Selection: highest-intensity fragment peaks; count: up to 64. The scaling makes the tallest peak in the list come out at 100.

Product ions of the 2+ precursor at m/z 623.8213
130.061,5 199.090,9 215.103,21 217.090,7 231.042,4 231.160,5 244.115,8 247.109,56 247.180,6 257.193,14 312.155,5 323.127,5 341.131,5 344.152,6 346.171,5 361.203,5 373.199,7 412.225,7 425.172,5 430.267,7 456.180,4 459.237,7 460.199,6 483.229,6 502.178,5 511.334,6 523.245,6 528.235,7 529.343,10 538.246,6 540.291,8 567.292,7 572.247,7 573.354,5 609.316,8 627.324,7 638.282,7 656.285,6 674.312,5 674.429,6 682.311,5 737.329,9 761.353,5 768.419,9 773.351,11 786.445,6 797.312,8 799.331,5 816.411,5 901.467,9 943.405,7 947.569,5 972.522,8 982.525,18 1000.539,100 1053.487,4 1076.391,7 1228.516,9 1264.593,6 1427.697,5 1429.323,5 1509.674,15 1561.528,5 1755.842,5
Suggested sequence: VDEQTTVKVPM (prob. 99%)
Elemental formula: C53H91N13O19S
Theoretical neutral mass: 1245.6275 Da
Cleavages seen: 6 of 10
Source protein: Alpha-1-antiproteinase (SERPINA1, P34955)
Species: Bos taurus
Precursor neutral mass: 1245.628 Da
Residues the ladder does not order: V1-D2, Q4-T6, P10-M11
Ion assignments: 247.109 = y2; 346.171 = y3; 573.354 = y5; 215.103 = b2; 344.152 = b3; 674.312 = b6; 773.351 = b7; 901.467 = b8; 1000.539 = b9; 656.285 = b6-H2O; 982.525 = b9-H2O; 540.291 = b10-H2O++; 430.267 = int TTVK; 460.199 = int EQTT

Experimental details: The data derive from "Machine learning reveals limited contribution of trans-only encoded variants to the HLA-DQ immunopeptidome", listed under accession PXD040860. Organism of origin: Homo sapiens. Sample details: run type: fraction series; strain: IHW09060; material: HLA-homozygous B lymphoblastoid cells; medium: RPMI with 15% fetal bovine serum and sodium pyruvate; extract: HLA-DQ-bound peptides (SPVL3 antibody affinity eluate); fraction: RP-HPLC fraction 18. These are peptides measured without any protease digest. Data were collected on TripleTOF 5600.